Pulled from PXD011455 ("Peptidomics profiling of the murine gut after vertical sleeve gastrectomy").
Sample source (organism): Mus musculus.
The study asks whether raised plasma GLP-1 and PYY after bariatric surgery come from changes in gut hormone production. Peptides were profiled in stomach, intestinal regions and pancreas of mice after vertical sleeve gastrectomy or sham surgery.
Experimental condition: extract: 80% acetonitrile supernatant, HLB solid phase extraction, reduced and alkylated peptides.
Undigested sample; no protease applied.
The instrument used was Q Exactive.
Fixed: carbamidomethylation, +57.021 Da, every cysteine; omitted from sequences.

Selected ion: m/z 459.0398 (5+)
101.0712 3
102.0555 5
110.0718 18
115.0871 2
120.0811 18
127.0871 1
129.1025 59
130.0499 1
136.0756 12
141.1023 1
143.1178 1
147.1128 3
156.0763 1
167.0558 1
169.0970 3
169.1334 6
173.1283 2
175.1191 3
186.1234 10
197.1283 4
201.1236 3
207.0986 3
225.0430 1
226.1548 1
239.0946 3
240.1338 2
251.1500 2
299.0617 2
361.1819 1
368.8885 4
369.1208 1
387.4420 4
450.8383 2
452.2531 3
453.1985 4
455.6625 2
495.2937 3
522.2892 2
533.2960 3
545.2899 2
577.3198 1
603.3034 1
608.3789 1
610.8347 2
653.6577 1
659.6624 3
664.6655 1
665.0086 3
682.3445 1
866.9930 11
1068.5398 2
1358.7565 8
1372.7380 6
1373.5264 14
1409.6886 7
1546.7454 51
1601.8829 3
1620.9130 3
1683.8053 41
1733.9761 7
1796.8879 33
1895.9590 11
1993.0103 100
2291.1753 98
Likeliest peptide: [+42.0106]-AGKPVLHHFNARGRMECIR [90%]
Modifications: acetylation on the N-terminus | Calculated monoisotopic mass: 2290.1688 Da | Precursor error: -2.7 ppm | Explained intensity: 68% | Neutral mass: 2290.163 Da
Identified fragments: 102.0555 = Imm-E; 110.0718 = Imm-H; 120.0811 = Imm-F; 169.1334 = internal-PV-CO; 175.1191 = y1; 186.1234 = internal-GK; 197.1283 = internal-PV; 226.1548 = internal-KP; 251.1500 = internal-LH; 495.2937 = b5; 608.3789 = b6; 665.0086 = y16³⁺; 1409.6886 = y11; 1546.7454 = y12; 1683.8053 = y13; 1796.8879 = y14; 1895.9590 = y15; 1993.0103 = y16; 2291.1753 = precursor